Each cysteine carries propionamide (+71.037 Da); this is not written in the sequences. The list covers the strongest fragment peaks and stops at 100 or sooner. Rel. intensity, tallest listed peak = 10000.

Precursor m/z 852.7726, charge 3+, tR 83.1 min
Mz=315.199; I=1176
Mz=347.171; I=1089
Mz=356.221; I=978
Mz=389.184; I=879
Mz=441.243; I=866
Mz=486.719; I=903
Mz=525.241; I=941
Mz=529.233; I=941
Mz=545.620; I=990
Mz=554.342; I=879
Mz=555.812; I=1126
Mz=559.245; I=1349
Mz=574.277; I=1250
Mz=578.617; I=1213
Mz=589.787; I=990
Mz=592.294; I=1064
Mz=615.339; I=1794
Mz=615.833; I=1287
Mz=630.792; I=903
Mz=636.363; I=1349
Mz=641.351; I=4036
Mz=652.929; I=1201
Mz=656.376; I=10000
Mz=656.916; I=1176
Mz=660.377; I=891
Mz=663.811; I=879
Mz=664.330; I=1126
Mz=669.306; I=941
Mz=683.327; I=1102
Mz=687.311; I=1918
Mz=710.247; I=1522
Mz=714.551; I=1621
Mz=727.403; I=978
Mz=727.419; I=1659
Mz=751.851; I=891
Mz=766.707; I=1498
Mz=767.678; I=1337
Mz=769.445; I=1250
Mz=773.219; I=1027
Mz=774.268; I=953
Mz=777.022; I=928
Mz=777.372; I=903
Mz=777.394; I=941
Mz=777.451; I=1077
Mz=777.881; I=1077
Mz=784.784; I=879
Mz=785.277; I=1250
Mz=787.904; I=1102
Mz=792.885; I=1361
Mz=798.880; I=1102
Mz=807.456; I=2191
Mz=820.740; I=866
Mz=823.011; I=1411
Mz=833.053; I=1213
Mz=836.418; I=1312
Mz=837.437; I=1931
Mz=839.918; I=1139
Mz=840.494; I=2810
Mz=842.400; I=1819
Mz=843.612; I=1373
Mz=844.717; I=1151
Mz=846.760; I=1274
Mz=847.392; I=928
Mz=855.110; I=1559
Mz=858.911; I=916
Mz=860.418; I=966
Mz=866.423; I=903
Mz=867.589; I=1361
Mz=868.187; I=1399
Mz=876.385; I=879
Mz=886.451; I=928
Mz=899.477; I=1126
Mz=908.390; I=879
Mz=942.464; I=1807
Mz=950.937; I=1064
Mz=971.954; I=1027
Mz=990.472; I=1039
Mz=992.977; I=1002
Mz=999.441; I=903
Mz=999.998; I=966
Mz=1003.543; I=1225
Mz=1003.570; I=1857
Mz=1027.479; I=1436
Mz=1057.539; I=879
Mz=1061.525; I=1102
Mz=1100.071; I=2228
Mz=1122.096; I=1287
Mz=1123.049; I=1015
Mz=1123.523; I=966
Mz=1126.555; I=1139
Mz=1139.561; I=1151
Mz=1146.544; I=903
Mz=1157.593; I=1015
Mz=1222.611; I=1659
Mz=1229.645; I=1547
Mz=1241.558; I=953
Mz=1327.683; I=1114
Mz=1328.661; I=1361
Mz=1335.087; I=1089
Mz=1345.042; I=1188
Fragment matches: [(656.376, "y6"), (727.403, "y7"), (840.494, "y8"), (1003.570, "y9"), (1229.645, "y11"), (615.339, "y11^2"), (1100.071, "y20^2"), (1157.593, "y21^2"), (641.351, "b6"), (769.445, "b7"), (1327.683, "b12"), (664.330, "b12^2"), (777.372, "b14^2"), (858.911, "b15^2"), (441.243, "b8-17^2"), (942.464, "b17-17^2"), (846.760, "precursor-18^3"), (777.881, "b14^2 M+1")]
Possible sequences: {"LEN[+0.9840]GLIKEPCGTPEYLAPEVVGR": "fairly high"}
Explained intensity: 28%; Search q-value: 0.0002; Taxon: Homo sapiens; Observed mass: 2555.296 Da; Order taken from the database: L1-E2, G4-I6, E8-T12, P13-E14, P18-R23

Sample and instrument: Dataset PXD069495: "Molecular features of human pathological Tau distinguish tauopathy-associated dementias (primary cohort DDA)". Species sampled: Homo sapiens. Conditions of this sample: material: cerebral cortex; clinical group: Alzheimer disease; extract: sarkosyl-insoluble fraction. The proteins were cleaved with trypsin. Spectrometer: timsTOF Pro.